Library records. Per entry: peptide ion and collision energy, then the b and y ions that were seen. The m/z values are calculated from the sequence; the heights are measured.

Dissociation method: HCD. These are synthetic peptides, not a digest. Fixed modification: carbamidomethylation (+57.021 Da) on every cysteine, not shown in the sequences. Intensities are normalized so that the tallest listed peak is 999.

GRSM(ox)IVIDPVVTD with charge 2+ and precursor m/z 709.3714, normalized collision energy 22
[134.045,30] [y1+]
[235.092,959] [y2+]
[334.161,310] [y3+]
[444.734,60] [b8++]
[448.197,10] [b4+]
[493.260,340] [b9++]
[530.282,250] [y5+]
[542.795,599] [b10++]
[561.281,60] [b5+]
[592.329,999] [b11++]
[642.853,779] [b12++]
[645.309,160] [y6+]
[660.350,100] [b6+]
[680.861,40] [y12++]
[758.393,30] [y7+]
[773.434,270] [b7+]
[857.461,20] [y8+]
[888.461,420] [b8+]
[985.514,20] [b9+]
[1084.582,629] [b10+]
[1183.650,699] [b11+]

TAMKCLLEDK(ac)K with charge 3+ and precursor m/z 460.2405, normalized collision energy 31
[147.113,130] [y1+]
[173.092,410] [b2+]
[296.633,30] [b5++]
[304.133,20] [b3+]
[317.218,999] [y2+]
[337.690,30] [y5++]
[353.175,30] [b6++]
[432.245,370] [y3+]
[538.294,240] [y8++]
[561.288,879] [y4+]
[592.258,290] [b5+]
[603.815,240] [y9++]
[639.333,170] [y10++]
[674.372,480] [y5+]
[705.342,320] [b6+]
[787.456,200] [y6+]
[818.426,20] [b7+]
[947.487,480] [y7+]
[1075.582,100] [y8+]

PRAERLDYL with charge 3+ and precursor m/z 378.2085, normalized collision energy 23
[132.102,90] [y1+]
[419.730,999] [b7++]
[501.262,539] [b8++]

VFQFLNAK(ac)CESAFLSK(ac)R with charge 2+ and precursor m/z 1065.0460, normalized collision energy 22
[175.119,220] [y1+]
[247.144,40] [b2+]
[345.224,230] [y2+]
[375.203,370] [b3+]
[432.257,999] [y3+]
[522.271,270] [b4+]
[545.341,529] [y4+]
[635.355,430] [b5+]
[692.409,500] [y5+]
[749.398,180] [b6+]
[763.446,250] [y6+]
[804.414,90] [y13++]
[820.435,330] [b7+]
[850.478,410] [y7+]
[877.948,140] [y14++]
[941.978,280] [y15++]
[979.521,230] [y8+]
[990.541,340] [b8+]
[1139.551,779] [y9+]
[1150.571,90] [b9+]
[1279.614,110] [b10+]
[1309.657,609] [y10+]
[1366.646,90] [b11+]
[1380.694,330] [y11+]
[1437.683,130] [b12+]
[1494.737,609] [y12+]
[1584.752,140] [b13+]
[1607.821,200] [y13+]
[1697.836,130] [b14+]
[1754.889,70] [y14+]

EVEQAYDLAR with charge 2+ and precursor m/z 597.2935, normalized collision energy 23
[175.119,110] [y1+]
[229.118,260] [b2+]
[246.156,180] [y2+]
[354.687,10] [y6++]
[358.161,100] [b3+]
[359.240,160] [y3+]
[418.717,160] [y7++]
[474.267,500] [y4+]
[483.238,300] [y8++]
[486.219,70] [b4+]
[532.772,40] [y9++]
[557.257,140] [b5+]
[637.330,999] [y5+]
[708.367,939] [y6+]
[720.320,30] [b6+]
[835.347,20] [b7+]
[836.426,480] [y7+]
[948.431,50] [b8+]
[965.469,639] [y8+]
[1019.468,10] [b9+]

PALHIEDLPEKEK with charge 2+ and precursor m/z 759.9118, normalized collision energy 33
[147.113,320] [y1+]
[169.097,729] [b2+]
[276.155,370] [y2+]
[282.181,260] [b3+]
[388.701,60] [b7++]
[404.250,350] [y3+]
[419.240,999] [b4+]
[532.324,410] [b5+]
[619.325,959] [y10++]
[630.346,789] [y5+]
[661.367,150] [b6+]
[675.867,410] [y11++]
[686.859,260] [b12++]
[711.385,200] [y12++]
[743.430,729] [y6+]
[776.394,609] [b7+]
[858.457,320] [y7+]
[889.478,669] [b8+]
[986.531,70] [b9+]
[987.499,749] [y8+]
[1100.583,809] [y9+]
[1115.573,270] [b10+]
[1237.642,360] [y10+]
[1243.668,90] [b11+]
[1350.726,60] [y11+]
[1372.711,50] [b12+]
[1421.763,50] [y12+]